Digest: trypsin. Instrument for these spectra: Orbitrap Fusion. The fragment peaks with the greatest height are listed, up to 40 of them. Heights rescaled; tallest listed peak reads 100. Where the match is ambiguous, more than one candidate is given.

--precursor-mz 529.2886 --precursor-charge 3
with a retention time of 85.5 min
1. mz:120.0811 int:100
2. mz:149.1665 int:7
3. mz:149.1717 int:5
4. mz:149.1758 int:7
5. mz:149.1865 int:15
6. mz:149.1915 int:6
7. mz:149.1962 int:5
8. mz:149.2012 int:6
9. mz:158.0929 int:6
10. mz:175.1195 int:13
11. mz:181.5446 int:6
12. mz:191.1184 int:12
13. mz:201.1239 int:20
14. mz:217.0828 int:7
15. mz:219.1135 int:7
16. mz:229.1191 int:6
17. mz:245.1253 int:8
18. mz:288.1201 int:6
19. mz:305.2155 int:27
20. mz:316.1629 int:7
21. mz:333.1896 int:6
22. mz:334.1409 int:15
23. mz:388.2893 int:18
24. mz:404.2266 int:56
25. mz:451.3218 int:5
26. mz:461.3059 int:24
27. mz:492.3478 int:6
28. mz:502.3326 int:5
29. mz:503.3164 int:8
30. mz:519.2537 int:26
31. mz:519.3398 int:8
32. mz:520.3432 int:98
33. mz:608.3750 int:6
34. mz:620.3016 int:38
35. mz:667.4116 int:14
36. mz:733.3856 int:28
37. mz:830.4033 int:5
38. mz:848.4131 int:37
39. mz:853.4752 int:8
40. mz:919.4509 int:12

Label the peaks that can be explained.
{"175.1195": "y(1) +R", "333.1896": "y(3) +AS", "404.2266": "y(4) +A", "519.2537": "y(5) +D", "620.3016": "y(6) +T", "733.3856": "y(7) +L", "848.4131": "y(8) +D", "919.4509": "y(9) +A", "520.3432": "b(2) +SK[TMTpro]", "667.4116": "b(3) +F", "853.4752": "b(5) +AD", "158.0929": "y(1)-NH3", "245.1253": "y(2)-NH3", "316.1629": "y(3)-NH3", "830.4033": "y(8)-H2O", "502.3326": "b(2)-H2O", "503.3164": "b(2)-NH3", "492.3478": "a(2)", "191.1184": "int. FA-CO", "201.1239": "int. DL-CO", "217.0828": "int. TD", "219.1135": "int. FA", "229.1191": "int. DL", "288.1201": "int. TDA", "334.1409": "int. FAD", "120.0811": "imm. F", "305.2155": "tag ion"}

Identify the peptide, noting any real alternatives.
SK[TMTpro]FADLTDAASR
Reliability: 99%
Lower-ranked matches: none

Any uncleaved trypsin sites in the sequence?
Count: 1. Location: after K2.